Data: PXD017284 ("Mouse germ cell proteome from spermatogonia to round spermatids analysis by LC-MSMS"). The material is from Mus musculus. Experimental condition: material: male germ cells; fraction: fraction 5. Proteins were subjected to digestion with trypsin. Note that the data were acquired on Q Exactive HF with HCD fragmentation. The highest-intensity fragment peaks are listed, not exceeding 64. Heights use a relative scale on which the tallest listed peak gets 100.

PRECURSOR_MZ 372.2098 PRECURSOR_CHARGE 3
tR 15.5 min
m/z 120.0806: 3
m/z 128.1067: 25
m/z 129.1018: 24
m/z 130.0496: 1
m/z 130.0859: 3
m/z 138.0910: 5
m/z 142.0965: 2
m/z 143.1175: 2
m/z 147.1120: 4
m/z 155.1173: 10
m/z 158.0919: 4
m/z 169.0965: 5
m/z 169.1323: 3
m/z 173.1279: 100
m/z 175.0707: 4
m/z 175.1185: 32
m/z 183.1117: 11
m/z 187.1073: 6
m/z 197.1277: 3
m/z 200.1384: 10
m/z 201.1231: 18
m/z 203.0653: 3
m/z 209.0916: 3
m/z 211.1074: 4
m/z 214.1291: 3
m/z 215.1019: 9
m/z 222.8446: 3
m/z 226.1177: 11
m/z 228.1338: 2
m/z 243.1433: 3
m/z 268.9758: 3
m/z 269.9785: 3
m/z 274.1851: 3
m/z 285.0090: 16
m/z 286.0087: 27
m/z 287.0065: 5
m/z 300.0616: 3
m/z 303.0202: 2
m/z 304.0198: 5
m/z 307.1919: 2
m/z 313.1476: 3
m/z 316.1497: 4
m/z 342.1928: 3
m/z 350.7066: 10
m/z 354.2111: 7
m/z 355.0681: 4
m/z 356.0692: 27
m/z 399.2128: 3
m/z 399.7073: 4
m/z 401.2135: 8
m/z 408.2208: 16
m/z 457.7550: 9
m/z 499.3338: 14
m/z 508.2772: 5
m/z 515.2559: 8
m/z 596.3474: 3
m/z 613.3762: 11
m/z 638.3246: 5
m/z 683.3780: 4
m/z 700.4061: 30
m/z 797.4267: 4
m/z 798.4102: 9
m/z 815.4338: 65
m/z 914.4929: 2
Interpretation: VTVDSNKPVR (confidence 0.99)
Mods: none
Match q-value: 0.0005
Species: Mus musculus
Peptide ends: one end was not made by the enzyme
Peaks accounted for:
  158.0919 y1-NH3
  169.1323 internal PV-CO
  173.1279 a2
  175.0707 internal DS-CO
  175.1185 y1
  183.1117 b2-H2O
  187.1073 internal VD-CO
  197.1277 internal PV
  201.1231 b2
  203.0653 internal DS
  215.1019 internal VD
  243.1433 internal NK
  274.1851 y2
  307.1919 y5 2+
  316.1497 internal TVD
  342.1928 y6-NH3 2+
  350.7066 y6 2+
  354.2111 y3-NH3
  399.2128 y7-H2O 2+
  399.7073 y7-NH3 2+
  408.2208 y7 2+
  457.7550 y8 2+
  499.3338 y4
  508.2772 y9 2+
  596.3474 y5-NH3
  613.3762 y5
  683.3780 y6-NH3
  700.4061 y6
  797.4267 y7-H2O
  798.4102 y7-NH3
  815.4338 y7